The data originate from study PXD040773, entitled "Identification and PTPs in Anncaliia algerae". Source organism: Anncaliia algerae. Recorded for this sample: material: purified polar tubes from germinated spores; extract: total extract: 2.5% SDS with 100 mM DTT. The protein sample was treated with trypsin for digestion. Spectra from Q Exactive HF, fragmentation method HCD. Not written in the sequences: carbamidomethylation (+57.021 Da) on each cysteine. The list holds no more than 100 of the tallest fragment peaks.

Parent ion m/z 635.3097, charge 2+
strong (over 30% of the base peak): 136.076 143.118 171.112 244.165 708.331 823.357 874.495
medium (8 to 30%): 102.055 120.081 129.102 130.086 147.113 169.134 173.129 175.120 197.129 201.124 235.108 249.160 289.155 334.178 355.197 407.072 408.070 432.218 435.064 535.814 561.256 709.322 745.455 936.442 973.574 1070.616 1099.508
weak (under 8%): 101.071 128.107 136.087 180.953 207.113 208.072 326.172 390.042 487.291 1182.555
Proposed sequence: VAYLDFEQER
Confidence: high, 99%
Alternatives: none
Modifications: none
Formula: C57H84N14O19
Theoretical neutral mass: 1268.6037 Da
Precursor mass error: +0.9 ppm
Bonds covered: 7 of 9
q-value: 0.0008
From protein: Uncharacterized protein (H312_00289, A0A059F5M4)
Position in protein: 340-349
Taxon: Anncaliia algerae
Measured neutral mass: 1268.605 Da
Residues the ladder does not order: V1-A2, Q8-E9
Ion assignments: 101.07: imm Q, 102.06: imm E, 120.08: imm F, 136.08: imm Y, 143.12: a2, 171.11: b2, 175.12: y1, 207.11: int. AY-28, 235.11: int. AY, 334.18: b3, 432.22: y3, 561.26: y4, 708.33: y5, 823.36: y6, 936.44: y7, 1099.51: y8